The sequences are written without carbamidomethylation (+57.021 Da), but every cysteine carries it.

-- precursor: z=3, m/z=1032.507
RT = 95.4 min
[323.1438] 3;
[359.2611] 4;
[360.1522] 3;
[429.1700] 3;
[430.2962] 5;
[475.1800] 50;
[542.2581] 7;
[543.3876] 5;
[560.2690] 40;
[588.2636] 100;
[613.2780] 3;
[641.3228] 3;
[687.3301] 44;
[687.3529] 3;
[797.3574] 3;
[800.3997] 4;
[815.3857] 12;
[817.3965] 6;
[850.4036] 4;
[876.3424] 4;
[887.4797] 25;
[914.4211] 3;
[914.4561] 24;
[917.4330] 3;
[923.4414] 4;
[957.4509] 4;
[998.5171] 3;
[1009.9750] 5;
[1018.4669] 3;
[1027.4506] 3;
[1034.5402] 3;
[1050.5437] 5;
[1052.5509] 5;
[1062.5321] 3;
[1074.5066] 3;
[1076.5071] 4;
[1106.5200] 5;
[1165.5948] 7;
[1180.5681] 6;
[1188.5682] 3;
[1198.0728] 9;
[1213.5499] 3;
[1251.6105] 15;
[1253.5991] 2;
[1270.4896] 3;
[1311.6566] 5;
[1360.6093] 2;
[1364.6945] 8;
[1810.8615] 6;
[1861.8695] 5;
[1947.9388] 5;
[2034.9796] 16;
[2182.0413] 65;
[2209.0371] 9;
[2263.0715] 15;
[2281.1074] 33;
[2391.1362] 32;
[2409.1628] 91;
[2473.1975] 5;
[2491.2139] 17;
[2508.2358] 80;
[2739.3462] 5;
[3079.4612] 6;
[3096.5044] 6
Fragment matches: 359.2611: y3 +LVK, 430.2962: y4 +A, 543.3876: y5 +I, 887.4797: y8 +DND, 1050.5437: y9 +Y, 1251.6105: y11 +SN, 1364.6945: y12 +I, 1810.8615: y16, 1947.9388: y17 +H, 2034.9796: y18 +S, 2182.0413: y19 +F, 2281.1074: y20 +V, 2409.1628: y21 +Q, 2508.2358: y22 +V, 360.1522: b3 +[Gln->pyro-Glu]-QTF, 475.1800: b4 +D, 588.2636: b5 +I, 687.3301: b6 +V, 815.3857: b7 +Q, 914.4561: b8 +V, 2209.0371: b19, 2263.0715: y20-H2O, 2391.1362: y21-H2O, 2491.2139: y22-NH3, 914.4211: b16-NH3(2+), 957.4509: b17-H2O(2+), 1360.6093: b24-NH3(2+), 560.2690: a5
Candidate sequences:
1. [Gln->pyro-Glu]-QTFDIVQVFSHPDFSISNYDNDIALVK, probability 0.99
Molecular formula: C142H207N33O45 | Share of listed intensity explained: 83% | Cleavages seen: 16 of 26 | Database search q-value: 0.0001

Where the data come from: enzyme=trypsin. Instrument: timsTOF Pro.